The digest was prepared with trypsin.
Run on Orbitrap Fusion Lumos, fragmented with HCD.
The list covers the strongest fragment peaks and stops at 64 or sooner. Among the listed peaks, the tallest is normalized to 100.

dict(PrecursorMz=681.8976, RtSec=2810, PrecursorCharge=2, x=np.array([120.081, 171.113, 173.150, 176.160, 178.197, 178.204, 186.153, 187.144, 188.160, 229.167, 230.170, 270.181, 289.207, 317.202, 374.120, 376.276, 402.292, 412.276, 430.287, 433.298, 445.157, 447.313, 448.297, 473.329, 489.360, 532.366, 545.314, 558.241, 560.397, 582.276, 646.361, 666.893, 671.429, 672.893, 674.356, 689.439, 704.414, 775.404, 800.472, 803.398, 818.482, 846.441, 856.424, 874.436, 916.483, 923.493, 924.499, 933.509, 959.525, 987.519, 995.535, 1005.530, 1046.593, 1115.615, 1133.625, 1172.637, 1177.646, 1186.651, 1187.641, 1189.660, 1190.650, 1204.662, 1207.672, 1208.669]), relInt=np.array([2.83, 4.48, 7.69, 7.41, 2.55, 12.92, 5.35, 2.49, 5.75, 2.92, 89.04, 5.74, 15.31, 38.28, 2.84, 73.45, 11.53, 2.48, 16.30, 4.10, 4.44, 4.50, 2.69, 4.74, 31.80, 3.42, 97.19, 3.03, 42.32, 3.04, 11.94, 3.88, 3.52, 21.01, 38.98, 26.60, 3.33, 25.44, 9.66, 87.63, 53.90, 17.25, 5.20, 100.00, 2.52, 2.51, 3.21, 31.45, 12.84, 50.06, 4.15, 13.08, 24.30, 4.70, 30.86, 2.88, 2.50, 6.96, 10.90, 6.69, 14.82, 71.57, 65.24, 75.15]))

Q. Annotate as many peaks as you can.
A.
376.276: y1 +K(+229.16)
489.360: y2 +I
560.397: y3 +A
689.439: y4 +E
818.482: y5 +E
933.509: y6 +D
1046.593: y7 +L
317.202: b1 +(+229.16)-S
430.287: b2 +L
545.314: b3 +D
674.356: b4 +E
803.398: b5 +E
874.436: b6 +A
987.519: b7 +I
671.429: y4-H2O
800.472: y5-H2O
916.483: y6-NH3
412.276: b2-H2O
856.424: b6-H2O
289.207: a1
402.292: a2
646.361: a4
775.404: a5
846.441: a6
959.525: a7
672.893: prec-H2O++
374.120: internal-DEE
445.157: internal-DEEA
230.170: cleaved tag

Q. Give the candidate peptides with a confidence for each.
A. (+229.16)-SLDEEAIK(+229.16)
Chance of being right: 99%